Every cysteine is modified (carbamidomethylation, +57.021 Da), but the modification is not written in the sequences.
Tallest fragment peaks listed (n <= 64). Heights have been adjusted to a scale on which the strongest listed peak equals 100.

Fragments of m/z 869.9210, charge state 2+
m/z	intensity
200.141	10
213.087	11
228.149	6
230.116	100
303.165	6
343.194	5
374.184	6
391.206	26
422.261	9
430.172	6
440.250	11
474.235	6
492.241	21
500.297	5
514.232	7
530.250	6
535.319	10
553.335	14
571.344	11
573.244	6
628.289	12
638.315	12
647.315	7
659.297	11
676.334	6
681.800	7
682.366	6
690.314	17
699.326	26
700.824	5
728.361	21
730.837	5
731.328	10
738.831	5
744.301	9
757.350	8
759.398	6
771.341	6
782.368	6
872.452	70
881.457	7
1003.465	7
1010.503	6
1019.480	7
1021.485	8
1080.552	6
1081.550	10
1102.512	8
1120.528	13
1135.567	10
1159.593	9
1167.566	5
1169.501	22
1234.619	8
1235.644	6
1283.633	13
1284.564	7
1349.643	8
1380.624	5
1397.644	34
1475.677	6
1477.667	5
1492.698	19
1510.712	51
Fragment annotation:
m/z 230.116: y2 +PN
m/z 343.194: y3 +L
m/z 659.297: y6 +SND
m/z 492.241: b4
m/z 881.457: b7 +FKN
m/z 1080.552: b9 +QA
m/z 1167.566: b10 +S
m/z 213.087: y2-NH3
m/z 474.235: b4-H2O
m/z 690.314: b12-NH3^2+
m/z 1492.698: b13-NH3
m/z 200.141: a2
Top hit: NLYTFKNQASNDLPN, fairly confident
Modified residues: none | Molecular formula: C76H115N21O26 | Calculated mass: 1737.8322 Da | Mass error: -2.7 ppm | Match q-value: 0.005 | Precursor neutral mass: 1737.827 Da

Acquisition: Cleavage enzyme: trypsin.